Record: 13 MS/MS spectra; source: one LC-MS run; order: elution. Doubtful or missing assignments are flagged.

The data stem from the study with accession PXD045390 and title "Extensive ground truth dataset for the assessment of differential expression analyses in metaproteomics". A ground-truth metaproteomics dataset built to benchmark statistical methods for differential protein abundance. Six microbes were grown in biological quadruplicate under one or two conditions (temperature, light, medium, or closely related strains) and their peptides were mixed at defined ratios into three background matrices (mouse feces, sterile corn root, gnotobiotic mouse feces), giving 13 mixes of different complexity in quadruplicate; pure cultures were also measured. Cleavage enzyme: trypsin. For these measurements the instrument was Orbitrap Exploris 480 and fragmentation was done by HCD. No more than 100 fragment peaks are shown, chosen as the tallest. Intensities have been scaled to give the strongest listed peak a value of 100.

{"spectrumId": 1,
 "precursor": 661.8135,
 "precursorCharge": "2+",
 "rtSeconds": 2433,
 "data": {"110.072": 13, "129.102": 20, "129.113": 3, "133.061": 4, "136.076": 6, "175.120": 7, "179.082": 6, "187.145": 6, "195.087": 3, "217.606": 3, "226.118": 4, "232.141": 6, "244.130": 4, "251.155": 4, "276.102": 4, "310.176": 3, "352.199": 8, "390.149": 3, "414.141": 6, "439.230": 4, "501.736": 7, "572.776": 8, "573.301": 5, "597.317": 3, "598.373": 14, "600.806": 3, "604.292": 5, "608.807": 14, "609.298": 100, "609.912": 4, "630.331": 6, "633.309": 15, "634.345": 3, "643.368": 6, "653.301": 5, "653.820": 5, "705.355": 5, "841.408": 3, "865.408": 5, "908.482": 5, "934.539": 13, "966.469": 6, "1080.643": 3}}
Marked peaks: no assignments
First choice: none found

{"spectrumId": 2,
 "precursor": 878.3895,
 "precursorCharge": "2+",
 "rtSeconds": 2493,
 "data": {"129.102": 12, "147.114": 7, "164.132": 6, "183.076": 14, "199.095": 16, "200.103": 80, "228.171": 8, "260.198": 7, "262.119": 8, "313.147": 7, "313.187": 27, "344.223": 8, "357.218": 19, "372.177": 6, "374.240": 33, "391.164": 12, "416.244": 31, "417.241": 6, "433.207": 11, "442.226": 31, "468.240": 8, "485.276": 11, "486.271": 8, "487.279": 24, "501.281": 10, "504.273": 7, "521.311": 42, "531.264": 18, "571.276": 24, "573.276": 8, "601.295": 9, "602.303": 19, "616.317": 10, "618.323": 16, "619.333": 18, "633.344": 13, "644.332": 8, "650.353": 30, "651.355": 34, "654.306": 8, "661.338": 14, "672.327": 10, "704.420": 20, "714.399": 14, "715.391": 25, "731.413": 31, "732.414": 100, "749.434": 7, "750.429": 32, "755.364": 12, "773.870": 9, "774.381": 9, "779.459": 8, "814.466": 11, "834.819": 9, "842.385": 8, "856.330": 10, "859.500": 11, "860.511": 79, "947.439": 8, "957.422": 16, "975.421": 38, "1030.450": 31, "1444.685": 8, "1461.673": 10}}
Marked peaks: no assignments
First choice: none found

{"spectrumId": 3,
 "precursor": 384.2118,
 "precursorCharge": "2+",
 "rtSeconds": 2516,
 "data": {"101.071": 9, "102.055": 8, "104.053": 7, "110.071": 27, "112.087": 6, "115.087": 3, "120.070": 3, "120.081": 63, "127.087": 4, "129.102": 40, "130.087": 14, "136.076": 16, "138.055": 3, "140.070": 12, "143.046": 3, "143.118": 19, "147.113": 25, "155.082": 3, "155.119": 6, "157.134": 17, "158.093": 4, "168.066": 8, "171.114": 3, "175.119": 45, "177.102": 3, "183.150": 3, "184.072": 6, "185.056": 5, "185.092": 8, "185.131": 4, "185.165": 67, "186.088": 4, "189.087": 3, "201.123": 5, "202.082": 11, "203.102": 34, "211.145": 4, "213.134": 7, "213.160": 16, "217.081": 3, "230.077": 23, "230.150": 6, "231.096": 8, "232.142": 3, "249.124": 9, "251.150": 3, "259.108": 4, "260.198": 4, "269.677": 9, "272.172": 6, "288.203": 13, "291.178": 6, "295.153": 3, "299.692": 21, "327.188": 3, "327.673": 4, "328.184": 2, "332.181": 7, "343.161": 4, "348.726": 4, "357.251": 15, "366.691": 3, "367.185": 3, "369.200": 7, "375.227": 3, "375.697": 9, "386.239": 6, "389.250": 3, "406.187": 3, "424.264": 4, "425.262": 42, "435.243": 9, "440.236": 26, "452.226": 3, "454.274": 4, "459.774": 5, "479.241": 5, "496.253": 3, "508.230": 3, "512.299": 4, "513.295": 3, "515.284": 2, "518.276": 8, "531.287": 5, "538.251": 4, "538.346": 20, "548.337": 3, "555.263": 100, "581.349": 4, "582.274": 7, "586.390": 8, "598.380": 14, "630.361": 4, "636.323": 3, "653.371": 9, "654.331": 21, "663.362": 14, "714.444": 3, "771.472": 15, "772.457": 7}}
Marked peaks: {"175.119": "y1", "369.200": "y3", "555.263": "y5", "654.331": "y6", "327.673": "y6++", "213.160": "b2", "158.093": "y1-NH3", "295.153": "y2-NH3", "636.323": "y6-H2O", "185.165": "a2", "375.697": "parent-NH3++", "343.161": "VGEG internal", "102.055": "imm. E", "110.071": "imm. H", "112.087": "imm. R-NH3"}
First choice: IVGEGHR 0.30

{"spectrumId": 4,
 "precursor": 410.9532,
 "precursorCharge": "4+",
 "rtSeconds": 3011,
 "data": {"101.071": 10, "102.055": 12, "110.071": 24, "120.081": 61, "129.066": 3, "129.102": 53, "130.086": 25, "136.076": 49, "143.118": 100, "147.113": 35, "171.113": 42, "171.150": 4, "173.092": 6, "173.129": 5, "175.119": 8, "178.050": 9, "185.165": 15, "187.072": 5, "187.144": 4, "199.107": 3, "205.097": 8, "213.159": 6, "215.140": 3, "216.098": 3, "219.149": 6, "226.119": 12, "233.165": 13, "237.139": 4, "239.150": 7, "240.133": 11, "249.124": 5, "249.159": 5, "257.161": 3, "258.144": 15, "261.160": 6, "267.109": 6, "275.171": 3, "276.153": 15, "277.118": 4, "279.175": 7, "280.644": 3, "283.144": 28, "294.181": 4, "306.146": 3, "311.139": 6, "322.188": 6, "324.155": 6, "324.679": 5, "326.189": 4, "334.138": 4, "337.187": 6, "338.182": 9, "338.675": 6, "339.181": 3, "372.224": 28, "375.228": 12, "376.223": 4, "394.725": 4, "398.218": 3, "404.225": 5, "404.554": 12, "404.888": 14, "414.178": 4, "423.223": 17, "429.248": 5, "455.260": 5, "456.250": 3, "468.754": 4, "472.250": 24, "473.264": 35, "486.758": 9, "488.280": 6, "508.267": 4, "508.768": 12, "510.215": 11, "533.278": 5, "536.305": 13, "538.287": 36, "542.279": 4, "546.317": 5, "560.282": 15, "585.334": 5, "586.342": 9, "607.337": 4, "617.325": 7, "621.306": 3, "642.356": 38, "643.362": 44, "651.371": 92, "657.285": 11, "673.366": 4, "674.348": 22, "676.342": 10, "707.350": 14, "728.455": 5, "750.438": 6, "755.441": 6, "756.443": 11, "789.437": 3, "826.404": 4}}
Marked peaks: no assignments
First choice: no reliable match
Seems to contain ions of: LRSDLGITPQK/3 at m/z 409.91, with y1 147.113, y2 275.171, y3 372.224, b4 472.250, b5 585.334, b6 642.356, b7 755.441

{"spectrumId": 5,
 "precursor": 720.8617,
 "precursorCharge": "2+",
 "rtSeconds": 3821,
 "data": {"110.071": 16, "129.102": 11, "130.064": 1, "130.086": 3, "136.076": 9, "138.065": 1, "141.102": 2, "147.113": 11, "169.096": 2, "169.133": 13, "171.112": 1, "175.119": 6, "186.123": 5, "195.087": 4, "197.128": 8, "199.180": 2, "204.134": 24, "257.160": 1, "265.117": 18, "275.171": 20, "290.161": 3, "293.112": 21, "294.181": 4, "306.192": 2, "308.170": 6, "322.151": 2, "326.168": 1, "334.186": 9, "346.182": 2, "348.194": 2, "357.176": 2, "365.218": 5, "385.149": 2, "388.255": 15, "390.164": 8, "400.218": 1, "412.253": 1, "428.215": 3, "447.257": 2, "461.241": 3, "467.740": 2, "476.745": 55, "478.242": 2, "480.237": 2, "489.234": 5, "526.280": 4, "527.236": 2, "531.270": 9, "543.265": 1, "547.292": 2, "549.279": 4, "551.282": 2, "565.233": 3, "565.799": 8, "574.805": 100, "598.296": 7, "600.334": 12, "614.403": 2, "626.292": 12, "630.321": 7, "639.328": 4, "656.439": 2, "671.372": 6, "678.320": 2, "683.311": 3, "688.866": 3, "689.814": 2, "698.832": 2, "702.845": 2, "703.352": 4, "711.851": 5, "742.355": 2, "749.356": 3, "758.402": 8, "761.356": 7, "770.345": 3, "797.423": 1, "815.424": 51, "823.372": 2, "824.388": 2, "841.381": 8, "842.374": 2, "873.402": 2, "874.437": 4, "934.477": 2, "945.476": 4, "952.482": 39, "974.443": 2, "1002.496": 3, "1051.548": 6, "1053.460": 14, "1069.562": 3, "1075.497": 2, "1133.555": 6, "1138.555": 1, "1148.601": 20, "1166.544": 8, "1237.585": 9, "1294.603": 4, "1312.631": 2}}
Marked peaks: no assignments
First choice: not identified

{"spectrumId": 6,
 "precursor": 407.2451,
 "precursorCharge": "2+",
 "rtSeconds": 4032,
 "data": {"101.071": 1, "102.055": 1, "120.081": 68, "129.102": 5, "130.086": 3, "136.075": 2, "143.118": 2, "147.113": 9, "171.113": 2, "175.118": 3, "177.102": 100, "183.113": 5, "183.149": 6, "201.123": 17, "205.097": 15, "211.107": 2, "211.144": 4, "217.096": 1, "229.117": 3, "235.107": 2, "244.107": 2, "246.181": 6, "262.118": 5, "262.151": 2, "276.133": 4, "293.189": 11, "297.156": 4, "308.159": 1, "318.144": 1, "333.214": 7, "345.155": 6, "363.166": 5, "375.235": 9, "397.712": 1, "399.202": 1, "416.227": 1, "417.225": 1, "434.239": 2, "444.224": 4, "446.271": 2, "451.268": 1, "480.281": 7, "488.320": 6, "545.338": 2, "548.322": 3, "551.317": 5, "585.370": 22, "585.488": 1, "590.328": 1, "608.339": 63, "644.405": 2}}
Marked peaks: no assignments
First choice: unknown
Seems to contain ions of: GFGAFSVK/2 at m/z 406.72, with y1 147.113, b2 205.097, y2 246.181, b3 262.118, y3 333.214, y4 480.281, y5 551.317, y6 608.339

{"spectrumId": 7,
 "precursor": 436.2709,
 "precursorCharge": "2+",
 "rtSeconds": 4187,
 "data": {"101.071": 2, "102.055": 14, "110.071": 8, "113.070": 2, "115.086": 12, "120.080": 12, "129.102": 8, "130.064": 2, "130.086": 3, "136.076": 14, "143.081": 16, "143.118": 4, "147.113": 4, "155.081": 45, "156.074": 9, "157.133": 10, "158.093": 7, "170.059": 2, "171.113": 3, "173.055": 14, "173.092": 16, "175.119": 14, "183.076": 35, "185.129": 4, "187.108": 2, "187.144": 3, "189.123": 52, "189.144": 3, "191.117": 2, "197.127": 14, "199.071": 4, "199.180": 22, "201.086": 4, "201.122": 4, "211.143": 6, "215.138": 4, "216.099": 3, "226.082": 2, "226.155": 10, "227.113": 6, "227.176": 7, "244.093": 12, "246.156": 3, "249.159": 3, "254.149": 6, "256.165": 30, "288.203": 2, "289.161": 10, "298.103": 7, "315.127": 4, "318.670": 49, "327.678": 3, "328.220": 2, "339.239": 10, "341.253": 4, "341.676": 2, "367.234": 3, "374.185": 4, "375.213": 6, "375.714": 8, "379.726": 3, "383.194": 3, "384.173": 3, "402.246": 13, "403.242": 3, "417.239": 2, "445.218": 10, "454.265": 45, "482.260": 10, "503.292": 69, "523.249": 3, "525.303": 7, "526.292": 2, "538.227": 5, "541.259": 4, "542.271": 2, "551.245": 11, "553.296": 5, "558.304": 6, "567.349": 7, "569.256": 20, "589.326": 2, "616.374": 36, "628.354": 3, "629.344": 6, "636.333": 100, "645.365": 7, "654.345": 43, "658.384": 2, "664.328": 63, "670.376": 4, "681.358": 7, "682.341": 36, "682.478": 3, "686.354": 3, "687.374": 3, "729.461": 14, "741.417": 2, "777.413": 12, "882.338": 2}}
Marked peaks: {"175.119": "y1", "289.161": "y3", "402.246": "y4", "503.292": "y5", "616.374": "y6", "729.461": "y7", "143.081": "b2", "256.165": "b3", "158.093": "y1-NH3", "115.086": "a2"}
First choice: AALITLGGR 0.85; AALLTLGGR 0.05

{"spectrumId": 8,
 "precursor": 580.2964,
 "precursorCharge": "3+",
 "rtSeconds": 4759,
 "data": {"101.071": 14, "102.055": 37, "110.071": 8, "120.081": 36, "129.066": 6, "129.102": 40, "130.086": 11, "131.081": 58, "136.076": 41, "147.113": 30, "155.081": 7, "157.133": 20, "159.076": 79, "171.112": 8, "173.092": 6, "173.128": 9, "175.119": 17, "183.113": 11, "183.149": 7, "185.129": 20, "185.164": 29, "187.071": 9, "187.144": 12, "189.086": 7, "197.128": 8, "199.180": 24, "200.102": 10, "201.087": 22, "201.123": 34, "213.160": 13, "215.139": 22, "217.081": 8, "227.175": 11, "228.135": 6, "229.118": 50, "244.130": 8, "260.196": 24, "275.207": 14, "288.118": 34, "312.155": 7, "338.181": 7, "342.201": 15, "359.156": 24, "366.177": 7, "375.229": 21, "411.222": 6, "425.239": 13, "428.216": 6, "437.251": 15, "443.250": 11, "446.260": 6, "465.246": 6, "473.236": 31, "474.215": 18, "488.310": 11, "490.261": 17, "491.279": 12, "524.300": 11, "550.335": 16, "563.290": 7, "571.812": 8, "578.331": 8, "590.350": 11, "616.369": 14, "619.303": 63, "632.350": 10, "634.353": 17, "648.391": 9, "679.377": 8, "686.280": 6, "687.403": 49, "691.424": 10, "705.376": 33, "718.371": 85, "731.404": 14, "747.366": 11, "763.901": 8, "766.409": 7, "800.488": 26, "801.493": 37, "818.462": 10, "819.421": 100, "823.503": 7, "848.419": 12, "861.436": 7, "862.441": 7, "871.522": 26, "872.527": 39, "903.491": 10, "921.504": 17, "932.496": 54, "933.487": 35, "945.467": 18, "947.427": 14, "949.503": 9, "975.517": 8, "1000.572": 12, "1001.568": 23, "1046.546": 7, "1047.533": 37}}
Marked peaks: no assignments
First choice: no confident match
Seems to contain ions of: SAEALAQLDLK/2 at m/z 579.82, with y1 147.113, b2 159.076, y2 260.196, b3 288.118, b4 359.156, y4 488.310, y5 616.369, y6 687.403, y7 800.488, y8 871.522, y9 1000.572

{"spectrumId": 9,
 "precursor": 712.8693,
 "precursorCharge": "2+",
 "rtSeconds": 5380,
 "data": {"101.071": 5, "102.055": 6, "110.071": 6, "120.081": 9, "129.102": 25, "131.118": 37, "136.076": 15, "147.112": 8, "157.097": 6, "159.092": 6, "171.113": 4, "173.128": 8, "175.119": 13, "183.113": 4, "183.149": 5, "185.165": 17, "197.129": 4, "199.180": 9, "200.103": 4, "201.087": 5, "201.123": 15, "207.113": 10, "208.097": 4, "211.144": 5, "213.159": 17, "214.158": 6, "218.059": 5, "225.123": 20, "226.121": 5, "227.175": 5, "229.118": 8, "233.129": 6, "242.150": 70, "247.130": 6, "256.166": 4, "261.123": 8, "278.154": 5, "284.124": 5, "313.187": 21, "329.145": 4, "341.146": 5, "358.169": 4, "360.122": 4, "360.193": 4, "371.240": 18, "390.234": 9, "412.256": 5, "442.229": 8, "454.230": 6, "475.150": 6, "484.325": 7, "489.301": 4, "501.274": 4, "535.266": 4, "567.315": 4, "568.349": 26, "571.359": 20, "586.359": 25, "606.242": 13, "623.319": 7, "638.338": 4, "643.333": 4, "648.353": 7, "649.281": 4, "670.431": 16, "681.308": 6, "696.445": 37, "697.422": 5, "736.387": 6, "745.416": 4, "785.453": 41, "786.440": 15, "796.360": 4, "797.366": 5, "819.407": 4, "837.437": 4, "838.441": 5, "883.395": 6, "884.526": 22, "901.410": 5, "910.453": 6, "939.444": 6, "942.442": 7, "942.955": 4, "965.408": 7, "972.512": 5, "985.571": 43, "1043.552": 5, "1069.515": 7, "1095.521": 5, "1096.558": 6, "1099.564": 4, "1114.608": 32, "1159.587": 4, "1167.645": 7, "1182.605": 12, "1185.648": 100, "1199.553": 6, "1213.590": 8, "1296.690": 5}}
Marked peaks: no assignments
First choice: no confident match

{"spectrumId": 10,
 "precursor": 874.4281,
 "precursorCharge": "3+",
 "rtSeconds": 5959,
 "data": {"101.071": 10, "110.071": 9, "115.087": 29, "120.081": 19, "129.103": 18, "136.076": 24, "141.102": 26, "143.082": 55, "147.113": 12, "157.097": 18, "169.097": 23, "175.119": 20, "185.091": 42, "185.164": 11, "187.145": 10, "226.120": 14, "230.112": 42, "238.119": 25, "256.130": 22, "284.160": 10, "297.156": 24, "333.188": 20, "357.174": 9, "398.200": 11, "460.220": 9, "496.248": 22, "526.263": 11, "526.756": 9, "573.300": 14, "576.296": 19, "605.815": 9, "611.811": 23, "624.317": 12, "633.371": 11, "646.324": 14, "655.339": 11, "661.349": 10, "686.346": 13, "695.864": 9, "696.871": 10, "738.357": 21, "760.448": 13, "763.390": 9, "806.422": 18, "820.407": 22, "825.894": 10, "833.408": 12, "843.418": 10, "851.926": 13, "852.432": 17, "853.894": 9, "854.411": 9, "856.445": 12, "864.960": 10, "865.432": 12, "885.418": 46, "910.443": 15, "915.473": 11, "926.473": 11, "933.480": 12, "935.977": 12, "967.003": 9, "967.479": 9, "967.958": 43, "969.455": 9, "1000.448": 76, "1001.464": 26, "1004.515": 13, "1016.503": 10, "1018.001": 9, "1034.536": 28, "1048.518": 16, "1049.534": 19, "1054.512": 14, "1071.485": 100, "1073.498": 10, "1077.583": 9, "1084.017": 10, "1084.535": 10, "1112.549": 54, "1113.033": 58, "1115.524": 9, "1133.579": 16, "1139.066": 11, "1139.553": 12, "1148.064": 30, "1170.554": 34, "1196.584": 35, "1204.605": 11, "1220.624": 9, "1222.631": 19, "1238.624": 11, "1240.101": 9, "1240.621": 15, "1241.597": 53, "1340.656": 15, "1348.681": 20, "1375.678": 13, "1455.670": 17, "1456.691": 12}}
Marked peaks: no assignments
First choice: unassigned

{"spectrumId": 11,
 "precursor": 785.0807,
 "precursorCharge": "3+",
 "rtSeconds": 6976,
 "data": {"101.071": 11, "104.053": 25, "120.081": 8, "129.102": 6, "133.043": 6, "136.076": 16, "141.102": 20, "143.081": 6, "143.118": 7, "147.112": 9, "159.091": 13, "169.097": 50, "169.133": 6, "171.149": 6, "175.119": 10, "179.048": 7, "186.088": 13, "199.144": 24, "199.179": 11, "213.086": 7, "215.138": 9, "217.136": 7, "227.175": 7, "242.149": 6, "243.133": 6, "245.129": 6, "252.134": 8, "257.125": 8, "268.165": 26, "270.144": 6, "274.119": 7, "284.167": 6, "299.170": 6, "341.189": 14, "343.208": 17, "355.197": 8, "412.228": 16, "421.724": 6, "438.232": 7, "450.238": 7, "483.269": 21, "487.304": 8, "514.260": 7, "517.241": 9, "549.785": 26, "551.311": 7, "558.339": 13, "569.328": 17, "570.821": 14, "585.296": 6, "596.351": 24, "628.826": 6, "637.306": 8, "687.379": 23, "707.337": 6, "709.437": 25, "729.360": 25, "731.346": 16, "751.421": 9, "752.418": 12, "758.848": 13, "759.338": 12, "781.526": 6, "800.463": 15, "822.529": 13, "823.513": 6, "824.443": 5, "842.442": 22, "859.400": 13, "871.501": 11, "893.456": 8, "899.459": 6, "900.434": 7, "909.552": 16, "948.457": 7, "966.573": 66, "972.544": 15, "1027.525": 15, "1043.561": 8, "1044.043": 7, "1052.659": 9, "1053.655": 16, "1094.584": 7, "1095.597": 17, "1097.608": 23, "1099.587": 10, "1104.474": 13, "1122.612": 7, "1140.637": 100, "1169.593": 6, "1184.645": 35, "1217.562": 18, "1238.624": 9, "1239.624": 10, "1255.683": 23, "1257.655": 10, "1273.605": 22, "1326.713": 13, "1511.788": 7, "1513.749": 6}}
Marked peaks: no assignments
First choice: unidentified

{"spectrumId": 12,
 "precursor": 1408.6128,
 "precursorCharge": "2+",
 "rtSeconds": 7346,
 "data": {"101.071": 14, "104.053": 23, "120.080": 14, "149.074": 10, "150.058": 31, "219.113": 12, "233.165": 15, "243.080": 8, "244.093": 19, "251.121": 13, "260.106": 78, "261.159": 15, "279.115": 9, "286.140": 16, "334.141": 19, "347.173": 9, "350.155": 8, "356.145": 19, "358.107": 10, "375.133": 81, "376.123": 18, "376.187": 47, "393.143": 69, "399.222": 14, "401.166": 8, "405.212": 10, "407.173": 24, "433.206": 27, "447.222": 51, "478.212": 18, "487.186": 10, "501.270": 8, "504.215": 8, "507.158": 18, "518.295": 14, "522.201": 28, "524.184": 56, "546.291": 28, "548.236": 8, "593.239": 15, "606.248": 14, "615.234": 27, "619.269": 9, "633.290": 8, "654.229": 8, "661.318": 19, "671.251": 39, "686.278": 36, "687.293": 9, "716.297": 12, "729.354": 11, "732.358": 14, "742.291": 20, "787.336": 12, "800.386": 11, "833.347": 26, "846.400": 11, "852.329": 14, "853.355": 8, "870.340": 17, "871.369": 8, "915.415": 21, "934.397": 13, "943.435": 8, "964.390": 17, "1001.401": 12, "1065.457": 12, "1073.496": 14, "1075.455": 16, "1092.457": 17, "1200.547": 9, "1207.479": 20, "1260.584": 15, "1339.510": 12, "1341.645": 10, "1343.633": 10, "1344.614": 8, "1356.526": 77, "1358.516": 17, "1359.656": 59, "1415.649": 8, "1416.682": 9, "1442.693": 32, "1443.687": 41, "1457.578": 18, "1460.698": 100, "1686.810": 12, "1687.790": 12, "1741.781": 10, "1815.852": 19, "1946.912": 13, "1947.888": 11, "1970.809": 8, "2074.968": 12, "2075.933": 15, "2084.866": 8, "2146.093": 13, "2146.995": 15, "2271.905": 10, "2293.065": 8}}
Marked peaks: {"150.058": "y1", "393.143": "y3", "524.184": "y4", "671.251": "y5", "742.291": "y6", "870.340": "y7", "1001.401": "y8", "1356.526": "y11", "1457.578": "y12", "1741.781": "y15", "871.369": "y15++", "1970.809": "y17", "2084.866": "y18", "261.159": "b2", "376.187": "b3", "447.222": "b4", "546.291": "b5", "661.318": "b6", "732.358": "b7", "846.400": "b8", "1075.455": "b10", "1260.584": "b12", "1359.656": "b13", "1460.698": "b14", "1686.810": "b16", "1815.852": "b17", "2074.968": "b19", "1073.496": "b20++", "2293.065": "b21", "375.133": "y3-H2O", "376.123": "y3-NH3", "507.158": "y4-NH3", "654.229": "y5-NH3", "852.329": "y7-H2O", "1339.510": "y11-NH3", "1341.645": "b13-H2O", "1442.693": "b14-H2O", "1443.687": "b14-NH3", "233.165": "a2", "518.295": "a5", "219.113": "AF internal", "244.093": "QD internal", "251.121": "FM-CO internal", "260.106": "MQ internal", "279.115": "FM internal", "286.140": "DAV internal", "334.141": "FDA internal", "347.173": "QAF internal", "350.155": "AFM internal", "356.145": "PEE internal", "401.166": "DAVD internal", "407.173": "FMQ internal", "433.206": "FDAV internal", "478.212": "MQAF internal", "487.186": "PEEM internal", "522.201": "FMQD internal", "686.278": "PEEMQA internal", "101.071": "imm. Q", "104.053": "imm. M", "120.080": "imm. F"}
First choice: IFDAVDANNDGKVTPEEMQAFMQDM 0.99

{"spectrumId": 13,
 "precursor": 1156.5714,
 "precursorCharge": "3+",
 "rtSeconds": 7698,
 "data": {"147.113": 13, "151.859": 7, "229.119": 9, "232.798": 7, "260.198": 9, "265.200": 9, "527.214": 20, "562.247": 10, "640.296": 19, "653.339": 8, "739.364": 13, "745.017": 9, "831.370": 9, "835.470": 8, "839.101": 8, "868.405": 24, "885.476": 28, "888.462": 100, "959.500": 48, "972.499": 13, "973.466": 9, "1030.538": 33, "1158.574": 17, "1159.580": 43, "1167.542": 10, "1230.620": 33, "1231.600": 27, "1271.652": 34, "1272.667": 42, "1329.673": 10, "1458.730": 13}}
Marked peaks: {"147.113": "y1", "260.198": "y2", "888.462": "y9", "959.500": "y10", "1030.538": "y11", "1159.580": "y12", "1230.620": "y13", "1329.673": "y14", "1458.730": "y15", "229.119": "b2", "562.247": "b5", "885.476": "b8", "972.499": "b9", "1158.574": "b11", "1271.652": "b12", "527.214": "PGDQE internal", "640.296": "PGDQEL internal"}
First choice: EVFADPLLSGELPGDQELVEVAEAAPNAASGMIK 0.90